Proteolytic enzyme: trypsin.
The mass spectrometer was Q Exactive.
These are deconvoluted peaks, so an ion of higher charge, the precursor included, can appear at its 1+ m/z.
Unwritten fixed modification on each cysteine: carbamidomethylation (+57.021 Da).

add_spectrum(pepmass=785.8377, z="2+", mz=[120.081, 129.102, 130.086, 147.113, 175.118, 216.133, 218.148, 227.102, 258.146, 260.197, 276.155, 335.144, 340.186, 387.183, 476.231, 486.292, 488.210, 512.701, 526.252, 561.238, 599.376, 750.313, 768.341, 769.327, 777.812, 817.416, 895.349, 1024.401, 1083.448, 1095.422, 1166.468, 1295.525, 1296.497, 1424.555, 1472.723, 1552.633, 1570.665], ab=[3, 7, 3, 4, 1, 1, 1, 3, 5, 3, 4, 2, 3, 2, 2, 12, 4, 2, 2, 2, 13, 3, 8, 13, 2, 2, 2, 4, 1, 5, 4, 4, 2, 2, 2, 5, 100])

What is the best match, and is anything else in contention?
RSEDMFEEAAEEK
Conf.: 0.99

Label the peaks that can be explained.
- parent, 1570.665
- y1-H2O, 129.102
- y2-H2O, 258.146
- b9, 1095.422
- y1, 147.113
- b10, 1166.468
- b8, 1024.401
- b4, 488.210
- y2, 276.155
- b11, 1295.525
- y1-NH3, 130.086
- imm. F, 120.081
- b12, 1424.555
- b8^2, 512.701
- y3-H2O, 387.183
- b7, 895.349
- y4, 476.231
- y9, 1083.448

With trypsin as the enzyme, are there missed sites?
Total missed: 1 (after R1).

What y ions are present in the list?
y1, y2, y4 and y9.

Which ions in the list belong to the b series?
b4, b7, b8, b9, b10, b11 and b12.

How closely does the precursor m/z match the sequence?
The theoretical value, m/z 785.8381, yields a relative error of -0.5 ppm.